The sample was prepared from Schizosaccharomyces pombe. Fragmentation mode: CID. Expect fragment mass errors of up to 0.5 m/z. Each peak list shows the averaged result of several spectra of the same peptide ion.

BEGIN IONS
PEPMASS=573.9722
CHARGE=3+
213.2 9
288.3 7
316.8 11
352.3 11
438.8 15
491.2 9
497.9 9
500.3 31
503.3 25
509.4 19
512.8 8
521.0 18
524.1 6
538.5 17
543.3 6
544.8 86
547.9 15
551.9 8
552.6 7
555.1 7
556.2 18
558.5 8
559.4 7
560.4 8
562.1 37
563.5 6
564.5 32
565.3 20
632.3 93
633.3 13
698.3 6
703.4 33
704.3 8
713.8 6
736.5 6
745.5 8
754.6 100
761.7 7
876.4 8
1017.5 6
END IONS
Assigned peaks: y5 632.3; y5^2 316.8; y6 703.4; y6^2 352.3; y14^2 754.6; b2 213.2; b10 1017.5; b10^2 509.4; b11^2 544.8; y14-H2O^2 745.5; b10-H2O^2 500.3; y5 13C 633.3; y6 13C 704.3
Match: VLPSSM[Oxidation]LSSVAPLM[Oxidation]QK
Assignment confidence: 0.60
Competing matches: none